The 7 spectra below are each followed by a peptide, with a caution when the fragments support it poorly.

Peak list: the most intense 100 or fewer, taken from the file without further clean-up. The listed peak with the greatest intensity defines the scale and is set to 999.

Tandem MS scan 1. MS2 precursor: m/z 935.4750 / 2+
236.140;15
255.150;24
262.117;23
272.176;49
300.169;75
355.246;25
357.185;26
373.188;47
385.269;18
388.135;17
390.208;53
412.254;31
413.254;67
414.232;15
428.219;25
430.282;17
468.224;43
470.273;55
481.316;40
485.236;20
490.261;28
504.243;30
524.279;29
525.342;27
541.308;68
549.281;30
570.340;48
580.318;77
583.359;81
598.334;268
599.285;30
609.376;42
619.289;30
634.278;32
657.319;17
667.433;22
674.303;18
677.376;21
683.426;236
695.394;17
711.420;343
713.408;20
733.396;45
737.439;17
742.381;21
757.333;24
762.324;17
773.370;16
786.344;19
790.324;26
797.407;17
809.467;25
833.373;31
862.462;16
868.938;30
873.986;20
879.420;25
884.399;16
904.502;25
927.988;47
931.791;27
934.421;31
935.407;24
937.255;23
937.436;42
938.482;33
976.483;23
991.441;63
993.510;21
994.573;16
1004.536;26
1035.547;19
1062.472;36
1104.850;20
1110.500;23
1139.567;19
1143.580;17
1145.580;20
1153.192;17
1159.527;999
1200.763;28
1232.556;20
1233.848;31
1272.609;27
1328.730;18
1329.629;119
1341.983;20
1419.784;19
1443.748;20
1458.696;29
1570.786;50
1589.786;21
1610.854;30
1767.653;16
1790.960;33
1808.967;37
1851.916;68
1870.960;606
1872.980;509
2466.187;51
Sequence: WLLQGIPAGTAEEEEAR 0.99
Modifications: none
Molecular formula: C82H128N22O28
Calculated mass: 1868.9268 Da
Organism: Homo sapiens
What each peak is: 504.243 y4, 762.324 y6, 833.373 y7, 991.441 y9, 1062.472 y10, 1159.527 y11, 1272.609 y12, 1329.629 y13, 1570.786 y15, 300.169 b2, 413.254 b3, 541.308 b4, 598.334 b5, 711.420 b6, 357.185 y3-18, 524.279 b4-17, 580.318 b5-18, 272.176 a2, 570.340 a5, 683.426 a6, 388.135 internal-EEE, 412.254 internal-LLQG

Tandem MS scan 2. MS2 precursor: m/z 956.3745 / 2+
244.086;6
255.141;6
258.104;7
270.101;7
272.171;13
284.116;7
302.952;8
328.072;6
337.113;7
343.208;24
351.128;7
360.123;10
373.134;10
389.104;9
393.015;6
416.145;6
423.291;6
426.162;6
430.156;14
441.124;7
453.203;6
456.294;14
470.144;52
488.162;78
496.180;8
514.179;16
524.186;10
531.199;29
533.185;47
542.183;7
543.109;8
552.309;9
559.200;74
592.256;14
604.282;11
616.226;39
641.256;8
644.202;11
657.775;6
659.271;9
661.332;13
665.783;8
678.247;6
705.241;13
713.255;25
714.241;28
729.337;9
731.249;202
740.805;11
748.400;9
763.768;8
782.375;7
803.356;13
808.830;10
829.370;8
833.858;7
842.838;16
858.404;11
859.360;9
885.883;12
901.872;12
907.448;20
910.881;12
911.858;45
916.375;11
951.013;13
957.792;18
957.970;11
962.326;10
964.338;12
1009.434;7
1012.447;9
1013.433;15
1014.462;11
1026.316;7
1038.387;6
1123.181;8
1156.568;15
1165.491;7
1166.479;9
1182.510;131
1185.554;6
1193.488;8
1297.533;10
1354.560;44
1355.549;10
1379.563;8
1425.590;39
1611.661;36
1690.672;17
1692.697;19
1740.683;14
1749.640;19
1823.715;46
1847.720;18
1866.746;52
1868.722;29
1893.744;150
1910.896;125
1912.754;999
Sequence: unidentified

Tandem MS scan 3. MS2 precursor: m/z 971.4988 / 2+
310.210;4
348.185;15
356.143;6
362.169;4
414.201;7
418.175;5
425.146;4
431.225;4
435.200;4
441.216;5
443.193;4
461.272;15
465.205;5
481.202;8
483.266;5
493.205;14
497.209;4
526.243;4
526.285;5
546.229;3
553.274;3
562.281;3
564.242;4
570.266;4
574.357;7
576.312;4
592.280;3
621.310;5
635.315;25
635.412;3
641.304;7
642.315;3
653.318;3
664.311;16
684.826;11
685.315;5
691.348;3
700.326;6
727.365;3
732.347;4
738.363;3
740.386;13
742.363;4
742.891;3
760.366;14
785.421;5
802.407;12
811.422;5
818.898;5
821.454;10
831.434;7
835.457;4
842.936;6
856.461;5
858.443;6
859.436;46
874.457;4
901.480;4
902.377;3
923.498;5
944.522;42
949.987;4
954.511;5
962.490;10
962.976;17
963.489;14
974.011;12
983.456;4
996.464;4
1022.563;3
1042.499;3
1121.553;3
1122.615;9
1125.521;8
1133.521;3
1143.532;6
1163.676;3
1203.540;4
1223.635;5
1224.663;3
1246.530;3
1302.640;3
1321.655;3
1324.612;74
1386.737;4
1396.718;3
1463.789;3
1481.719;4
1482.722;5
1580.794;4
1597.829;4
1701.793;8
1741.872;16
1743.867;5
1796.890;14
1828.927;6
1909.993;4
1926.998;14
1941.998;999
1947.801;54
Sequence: unidentified

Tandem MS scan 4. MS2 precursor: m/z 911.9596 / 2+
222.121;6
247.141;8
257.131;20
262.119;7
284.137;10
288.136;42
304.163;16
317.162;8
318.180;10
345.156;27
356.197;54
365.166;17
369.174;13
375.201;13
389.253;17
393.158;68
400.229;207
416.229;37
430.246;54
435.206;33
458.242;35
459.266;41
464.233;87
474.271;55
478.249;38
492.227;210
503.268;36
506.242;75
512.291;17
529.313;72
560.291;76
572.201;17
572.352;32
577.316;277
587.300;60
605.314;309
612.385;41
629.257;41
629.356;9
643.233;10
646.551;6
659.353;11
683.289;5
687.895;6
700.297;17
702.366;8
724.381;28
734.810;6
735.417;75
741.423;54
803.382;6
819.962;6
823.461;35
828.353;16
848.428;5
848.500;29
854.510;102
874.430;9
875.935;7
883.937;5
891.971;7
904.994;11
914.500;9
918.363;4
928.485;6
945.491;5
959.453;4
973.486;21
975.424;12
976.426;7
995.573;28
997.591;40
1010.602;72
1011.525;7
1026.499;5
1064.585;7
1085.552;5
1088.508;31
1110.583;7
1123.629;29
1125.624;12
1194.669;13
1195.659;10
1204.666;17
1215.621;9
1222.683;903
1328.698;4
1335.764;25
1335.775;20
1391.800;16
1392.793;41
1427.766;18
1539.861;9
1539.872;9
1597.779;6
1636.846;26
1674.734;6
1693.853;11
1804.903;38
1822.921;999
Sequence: no peptide assigned

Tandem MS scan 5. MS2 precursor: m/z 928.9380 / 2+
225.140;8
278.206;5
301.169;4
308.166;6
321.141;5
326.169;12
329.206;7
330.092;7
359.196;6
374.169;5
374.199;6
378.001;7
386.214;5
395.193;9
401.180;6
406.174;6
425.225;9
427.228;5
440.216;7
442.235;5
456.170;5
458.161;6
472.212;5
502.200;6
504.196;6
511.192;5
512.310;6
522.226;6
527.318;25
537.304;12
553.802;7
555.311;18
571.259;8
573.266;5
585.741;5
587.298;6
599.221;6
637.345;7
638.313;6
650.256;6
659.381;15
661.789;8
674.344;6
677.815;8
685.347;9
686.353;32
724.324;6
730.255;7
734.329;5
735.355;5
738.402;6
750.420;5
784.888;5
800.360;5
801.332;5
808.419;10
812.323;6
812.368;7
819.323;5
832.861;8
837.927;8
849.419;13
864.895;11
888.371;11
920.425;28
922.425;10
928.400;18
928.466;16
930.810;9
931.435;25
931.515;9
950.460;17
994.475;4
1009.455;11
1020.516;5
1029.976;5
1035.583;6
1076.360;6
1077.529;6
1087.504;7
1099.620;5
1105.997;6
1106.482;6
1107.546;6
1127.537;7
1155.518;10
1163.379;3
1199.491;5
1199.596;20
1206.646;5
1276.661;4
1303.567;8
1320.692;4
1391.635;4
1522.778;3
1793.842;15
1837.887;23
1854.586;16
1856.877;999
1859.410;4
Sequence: unassigned

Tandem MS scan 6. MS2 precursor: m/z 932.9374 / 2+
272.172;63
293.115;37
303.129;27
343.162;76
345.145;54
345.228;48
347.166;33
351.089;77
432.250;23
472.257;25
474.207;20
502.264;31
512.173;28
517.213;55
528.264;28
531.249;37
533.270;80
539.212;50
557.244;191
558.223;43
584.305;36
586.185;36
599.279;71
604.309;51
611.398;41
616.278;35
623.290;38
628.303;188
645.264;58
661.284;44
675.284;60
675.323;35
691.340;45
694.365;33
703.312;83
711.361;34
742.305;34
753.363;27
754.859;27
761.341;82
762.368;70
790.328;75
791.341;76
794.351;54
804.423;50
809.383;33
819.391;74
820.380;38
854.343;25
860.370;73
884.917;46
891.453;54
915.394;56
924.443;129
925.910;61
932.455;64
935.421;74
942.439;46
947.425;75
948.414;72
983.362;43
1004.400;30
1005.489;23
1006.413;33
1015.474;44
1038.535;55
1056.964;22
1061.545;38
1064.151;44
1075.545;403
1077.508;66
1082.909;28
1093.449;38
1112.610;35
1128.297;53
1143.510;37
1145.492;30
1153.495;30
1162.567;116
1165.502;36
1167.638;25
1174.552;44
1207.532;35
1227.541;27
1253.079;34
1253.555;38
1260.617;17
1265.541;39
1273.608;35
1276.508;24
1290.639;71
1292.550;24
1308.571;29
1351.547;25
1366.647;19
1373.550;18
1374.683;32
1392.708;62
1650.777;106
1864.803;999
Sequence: unidentified

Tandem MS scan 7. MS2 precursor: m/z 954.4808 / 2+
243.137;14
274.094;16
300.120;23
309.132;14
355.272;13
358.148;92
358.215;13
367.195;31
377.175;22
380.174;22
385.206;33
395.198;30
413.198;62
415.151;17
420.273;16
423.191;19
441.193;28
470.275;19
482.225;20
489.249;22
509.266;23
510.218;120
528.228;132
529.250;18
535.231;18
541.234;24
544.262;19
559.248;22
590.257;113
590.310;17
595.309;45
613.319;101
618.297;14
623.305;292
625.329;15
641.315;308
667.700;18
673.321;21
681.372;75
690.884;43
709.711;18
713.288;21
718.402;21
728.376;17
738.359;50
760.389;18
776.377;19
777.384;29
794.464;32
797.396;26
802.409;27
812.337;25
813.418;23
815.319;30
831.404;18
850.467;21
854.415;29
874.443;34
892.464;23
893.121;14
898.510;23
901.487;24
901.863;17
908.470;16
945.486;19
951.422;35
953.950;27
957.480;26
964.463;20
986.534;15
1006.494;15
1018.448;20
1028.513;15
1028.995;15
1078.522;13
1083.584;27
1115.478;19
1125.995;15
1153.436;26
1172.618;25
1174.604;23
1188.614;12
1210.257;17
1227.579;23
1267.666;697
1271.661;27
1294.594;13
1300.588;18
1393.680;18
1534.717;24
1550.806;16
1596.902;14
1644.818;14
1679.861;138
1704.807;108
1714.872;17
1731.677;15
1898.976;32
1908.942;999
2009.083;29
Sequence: LDPDSIPSPIQVIENDR 0.55
What each peak is: 986.534 y8, 1083.584 y9, 1267.666 y11, 690.884 y12^2, 1679.861 y15, 441.193 b4, 528.228 b5, 641.315 b6, 738.359 b7, 625.329 y11-18^2, 423.191 b4-18, 510.218 b5-18, 623.305 b6-18, 613.319 a6, 945.486 prec-18^2, 300.120 internal-PDS, 385.206 internal-SIPS

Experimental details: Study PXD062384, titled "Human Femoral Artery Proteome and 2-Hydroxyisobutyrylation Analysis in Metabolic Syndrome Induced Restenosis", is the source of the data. Species of origin: Homo sapiens. Digestion enzyme: trypsin. MS used: timsTOF Pro. Fragments with a clear isotope pattern were recalculated as singly charged ions.